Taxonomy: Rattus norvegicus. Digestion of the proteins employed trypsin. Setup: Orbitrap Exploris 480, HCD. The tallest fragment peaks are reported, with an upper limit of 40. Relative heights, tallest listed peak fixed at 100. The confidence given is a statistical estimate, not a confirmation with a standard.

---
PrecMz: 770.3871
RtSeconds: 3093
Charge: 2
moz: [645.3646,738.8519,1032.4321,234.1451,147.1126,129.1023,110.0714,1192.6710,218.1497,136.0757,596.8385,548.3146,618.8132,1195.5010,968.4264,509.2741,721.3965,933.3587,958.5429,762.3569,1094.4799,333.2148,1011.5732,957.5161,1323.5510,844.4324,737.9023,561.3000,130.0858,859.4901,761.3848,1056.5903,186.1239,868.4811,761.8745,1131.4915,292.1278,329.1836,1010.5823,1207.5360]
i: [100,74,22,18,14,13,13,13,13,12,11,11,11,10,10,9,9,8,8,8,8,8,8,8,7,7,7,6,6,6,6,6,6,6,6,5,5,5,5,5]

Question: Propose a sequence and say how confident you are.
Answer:
1. C[+45.9877]TPPHVENAVIVSK, 99%

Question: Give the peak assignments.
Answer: 147.1126 = y1, 234.1451 = y2, 333.2148 = y3, 859.4901 = y8, 958.5429 = y9, 548.3146 = y10^2, 1192.6710 = y11, 596.8385 = y11^2, 645.3646 = y12^2, 1094.4799 = b10, 129.1023 = y1-18, 130.0858 = y1-17, 761.3848 = prec-18^2, 761.8745 = prec-17^2, 110.0714 = imm H